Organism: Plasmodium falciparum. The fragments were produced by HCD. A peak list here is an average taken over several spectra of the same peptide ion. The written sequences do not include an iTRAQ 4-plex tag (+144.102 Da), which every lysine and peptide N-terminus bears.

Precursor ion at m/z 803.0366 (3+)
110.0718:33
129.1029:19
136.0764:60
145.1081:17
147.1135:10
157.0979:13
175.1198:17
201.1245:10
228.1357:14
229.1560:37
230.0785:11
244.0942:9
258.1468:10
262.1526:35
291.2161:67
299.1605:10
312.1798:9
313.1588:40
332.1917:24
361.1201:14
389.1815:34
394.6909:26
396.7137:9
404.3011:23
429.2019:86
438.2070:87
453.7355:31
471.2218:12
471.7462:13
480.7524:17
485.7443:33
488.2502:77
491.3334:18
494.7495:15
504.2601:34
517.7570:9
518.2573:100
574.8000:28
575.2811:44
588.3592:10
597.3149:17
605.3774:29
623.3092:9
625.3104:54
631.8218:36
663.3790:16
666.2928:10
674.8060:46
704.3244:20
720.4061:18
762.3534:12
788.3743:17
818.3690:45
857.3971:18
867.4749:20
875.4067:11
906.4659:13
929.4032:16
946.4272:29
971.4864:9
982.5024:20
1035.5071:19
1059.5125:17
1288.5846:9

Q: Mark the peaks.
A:
438.2070: b6^2
429.2019: b6-18^2
488.2502: b3
136.0764: immonium Y
625.3104: b4
674.8060: b10^2
818.3690: y7
575.2811: y5
313.1588: b4^2
262.1526: y2
389.1815: b2
485.7443: b7-18^2
110.0718: immonium H
946.4272: y8
394.6909: b5^2
704.3244: y6
857.3971: b6-18
788.3743: b5
175.1198: y1
1059.5125: y9
597.3149: a4
145.1081: cleaved tag
929.4032: y8-17
494.7495: b7^2
361.1201: MND internal
471.2218: y4-17
875.4067: b6
230.0785: ND internal
201.1245: SI internal
666.2928: b10-17^2
1288.5846: y11
244.0942: NE internal

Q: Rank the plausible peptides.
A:
1) EDVHYSIMNDLQNESPESR: almost certain

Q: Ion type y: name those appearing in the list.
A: y1, y2, y5, y6, y7, y8, y9 and y11.

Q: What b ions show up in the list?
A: b2, b3, b4, b5, b6, b7 and b10.

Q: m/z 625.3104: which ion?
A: The peak at m/z 625.3104 comes from b4, that is, the first 4 residues (EDVH), charge 1+.